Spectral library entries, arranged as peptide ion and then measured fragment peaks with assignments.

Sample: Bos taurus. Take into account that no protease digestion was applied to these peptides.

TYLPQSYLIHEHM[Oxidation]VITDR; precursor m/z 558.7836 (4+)
129.102|1;
136.075|2 "imm. Y";
226.118|3 "internal PQ";
237.123|18 "a2";
265.117|12 "b2";
378.201|2 "b3";
504.276|1 "y4";
603.348|1 "y5";
612.970|1;
619.643|2;
887.437|2 "y7";
1016.479|1 "y8";
1153.538|5 "y9";
1266.624|3 "y10";
1379.704|4 "y11";
1408.751|1;
1542.770|3 "y12";
1565.801|5 "y13-CH4SO";
1611.788|1;
1629.800|23;
1655.841|1;
1680.799|1;
1693.871|1 "y14-CH4SO";
1739.833|2 "y14-H2O";
1740.836|7 "y14-NH3";
1757.861|11 "y14";
1790.915|16 "y15-CH4SO";
1819.871|3;
1837.891|9 "y15-NH3";
1854.910|100 "y15";
1904.002|3 "y16-CH4SO";
1967.994|27 "y16";
1969.997|2;
2231.986|2
Confidence: confident, 99%